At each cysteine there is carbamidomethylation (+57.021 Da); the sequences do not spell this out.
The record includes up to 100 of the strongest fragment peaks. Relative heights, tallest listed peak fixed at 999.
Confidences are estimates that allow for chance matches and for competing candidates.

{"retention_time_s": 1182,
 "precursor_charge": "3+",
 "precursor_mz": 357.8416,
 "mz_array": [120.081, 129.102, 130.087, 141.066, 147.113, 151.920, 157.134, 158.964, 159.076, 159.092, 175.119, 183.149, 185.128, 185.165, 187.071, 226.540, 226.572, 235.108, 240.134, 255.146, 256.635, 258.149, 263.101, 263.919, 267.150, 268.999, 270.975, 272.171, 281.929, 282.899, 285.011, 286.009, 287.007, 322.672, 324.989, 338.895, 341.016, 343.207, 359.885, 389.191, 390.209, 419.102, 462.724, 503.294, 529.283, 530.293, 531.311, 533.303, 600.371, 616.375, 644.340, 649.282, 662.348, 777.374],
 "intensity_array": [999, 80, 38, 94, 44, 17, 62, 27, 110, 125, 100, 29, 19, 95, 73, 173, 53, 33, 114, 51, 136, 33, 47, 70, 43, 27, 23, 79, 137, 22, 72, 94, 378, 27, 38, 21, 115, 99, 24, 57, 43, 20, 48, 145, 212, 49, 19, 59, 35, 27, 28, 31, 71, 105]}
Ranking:
1. FFDEERTK: high, 99%
Modifications: none
Mass error: -0.3 ppm
Matched intensity: 34%
Bond coverage: 5 of 7
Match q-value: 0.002
Protein: MICOS complex subunit MIC60 (FOMPIDRAFT_1023149, S8EEK0)
Residues: 405-412
Order not fixed by the main ion series: E5-T7
Identified fragments: 147.113 y1; 533.303 y4; 662.348 y5; 777.374 y6; 389.191 y6(2+); 462.724 y7(2+); 129.102 y1-18; 130.087 y1-17; 258.149 y4-18(2+); 644.340 y5-18; 322.672 y5-18(2+); 267.150 a2; 120.081 imm. F

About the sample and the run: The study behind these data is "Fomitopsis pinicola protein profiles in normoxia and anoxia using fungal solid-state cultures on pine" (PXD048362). The sample was sourced from Fomitopsis pinicola. Protein digestion was performed with trypsin. MS/MS acquired on Orbitrap Exploris 480.